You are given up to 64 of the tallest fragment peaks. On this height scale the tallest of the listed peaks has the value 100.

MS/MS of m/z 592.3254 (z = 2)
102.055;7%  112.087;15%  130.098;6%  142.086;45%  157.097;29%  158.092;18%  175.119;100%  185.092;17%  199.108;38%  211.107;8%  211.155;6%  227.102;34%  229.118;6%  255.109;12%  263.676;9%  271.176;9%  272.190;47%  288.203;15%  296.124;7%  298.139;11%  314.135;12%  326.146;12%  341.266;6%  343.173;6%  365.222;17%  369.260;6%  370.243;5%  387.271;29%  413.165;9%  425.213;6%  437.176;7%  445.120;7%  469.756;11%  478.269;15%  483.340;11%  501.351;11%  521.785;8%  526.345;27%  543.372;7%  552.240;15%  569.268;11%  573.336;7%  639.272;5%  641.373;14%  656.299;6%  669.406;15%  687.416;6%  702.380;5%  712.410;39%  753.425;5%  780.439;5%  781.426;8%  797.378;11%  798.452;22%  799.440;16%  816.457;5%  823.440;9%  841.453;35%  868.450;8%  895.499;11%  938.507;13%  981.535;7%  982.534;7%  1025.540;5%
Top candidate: [Acetyl]-VSPEADRVLR
Confidence: 95%
Chemical formula: C50H86N16O17
Bond coverage: 7 of 9
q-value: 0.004
Measured neutral mass: 1182.636 Da
Residues the ladder does not order: P3-E4, A5-D6
Fragment ions: 175.12 y1, 288.20 y2, 387.27 y3, 543.37 y4, 365.22 y6^2+, 478.27 y8^2+, 521.79 y9^2+, 142.09 b1, 229.12 b2, 797.38 b7, 158.09 y1-NH3, 271.18 y2-NH3, 369.26 y3-H2O, 370.24 y3-NH3, 526.35 y4-NH3, 641.37 y5-NH3, 712.41 y6-NH3, 841.45 y7-NH3, 938.51 y8-NH3, 469.76 y8-NH3^2+, 1025.54 y9-NH3, 211.11 b2-H2O, 157.10 internal SP-CO, 185.09 internal SP, 199.11 internal PE-CO, 227.10 internal PE, 296.12 internal SPE-H2O, 298.14 internal PEA, 314.14 internal SPE, 343.17 internal ADR, 413.17 internal PEAD, 569.27 internal PEADR, 102.06 Imm-E, 112.09 Imm-R-NH3

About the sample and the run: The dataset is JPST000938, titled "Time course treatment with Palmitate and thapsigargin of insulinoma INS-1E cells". Taxonomy: Rattus rattus. Sample details: material: INS-1E insulinoma cells; strain: INS-1E. Digestion: trypsin. Spectra were acquired by HCD fragmentation; the instrument was LTQ Orbitrap Velos.